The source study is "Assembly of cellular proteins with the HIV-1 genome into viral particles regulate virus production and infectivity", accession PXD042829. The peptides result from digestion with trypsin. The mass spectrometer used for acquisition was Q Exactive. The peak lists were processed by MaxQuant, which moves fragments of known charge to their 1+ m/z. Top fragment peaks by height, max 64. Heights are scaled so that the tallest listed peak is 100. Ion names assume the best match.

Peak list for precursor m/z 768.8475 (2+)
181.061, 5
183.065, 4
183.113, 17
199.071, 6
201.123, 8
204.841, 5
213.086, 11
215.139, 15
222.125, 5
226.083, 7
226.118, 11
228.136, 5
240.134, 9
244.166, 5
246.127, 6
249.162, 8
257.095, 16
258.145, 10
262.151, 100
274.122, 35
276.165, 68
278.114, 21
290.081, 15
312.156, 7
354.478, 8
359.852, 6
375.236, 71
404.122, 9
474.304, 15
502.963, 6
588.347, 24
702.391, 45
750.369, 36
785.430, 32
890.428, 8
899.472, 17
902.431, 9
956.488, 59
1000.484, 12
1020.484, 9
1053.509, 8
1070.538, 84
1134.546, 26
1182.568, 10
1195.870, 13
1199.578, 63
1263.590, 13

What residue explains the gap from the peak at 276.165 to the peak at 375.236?
It works out to 99.071, which fits valine (V) (residue mass 99.068).

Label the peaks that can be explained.
y2 +TR (276.165), y3 +V (375.236), y4 +V (474.304), y5 +N (588.347), y6 +N (702.391), y9 +GNM[+15.9949] (1020.484), b2 +LC[+57.0215] (274.122), y7-CH4SO (785.430), y8-CH4SO (899.472), y9-CH4SO (956.488), y10-CH4SO (1070.538), y11-CH4SO (1199.578), a2 (246.127), C[+57.0215]EN internal (404.122)

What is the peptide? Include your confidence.
1. LC[+57.0215]ENGNM[+15.9949]NNVVTR (very high, 99%)

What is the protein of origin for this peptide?
Ubiquitin carboxyl-terminal hydrolase 15 (USP15, Q9Y4E8), residues 138 to 150.